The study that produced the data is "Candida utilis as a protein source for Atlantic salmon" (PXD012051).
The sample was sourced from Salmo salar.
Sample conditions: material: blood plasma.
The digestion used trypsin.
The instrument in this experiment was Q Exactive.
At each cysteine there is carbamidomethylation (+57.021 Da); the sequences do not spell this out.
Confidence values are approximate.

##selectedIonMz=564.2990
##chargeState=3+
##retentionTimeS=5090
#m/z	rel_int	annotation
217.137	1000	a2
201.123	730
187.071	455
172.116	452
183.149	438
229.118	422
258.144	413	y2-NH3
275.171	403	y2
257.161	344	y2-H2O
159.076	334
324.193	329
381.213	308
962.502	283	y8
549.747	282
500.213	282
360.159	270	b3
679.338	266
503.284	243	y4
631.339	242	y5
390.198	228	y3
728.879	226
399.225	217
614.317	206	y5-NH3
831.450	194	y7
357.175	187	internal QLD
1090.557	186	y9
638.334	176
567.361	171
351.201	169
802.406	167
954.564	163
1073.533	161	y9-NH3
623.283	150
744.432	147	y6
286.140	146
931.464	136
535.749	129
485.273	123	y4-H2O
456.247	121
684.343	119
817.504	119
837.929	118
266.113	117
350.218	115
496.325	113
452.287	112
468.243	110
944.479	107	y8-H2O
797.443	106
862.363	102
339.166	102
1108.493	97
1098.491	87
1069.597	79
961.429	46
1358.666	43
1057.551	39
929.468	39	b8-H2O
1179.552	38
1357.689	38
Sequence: MLDLKQMSIQLDQK
Confidence in the match: very high, 99%
Modified residues: none; Elemental formula: C72H127N19O23S2; Monoisotopic mass: 1689.8794 Da; Precursor mass error: -2.5 ppm; Intensity explained: 37%; Neutral mass: 1689.875 Da; Order not fixed by the main ion series: M1-D3, L4-K5, Q13-K14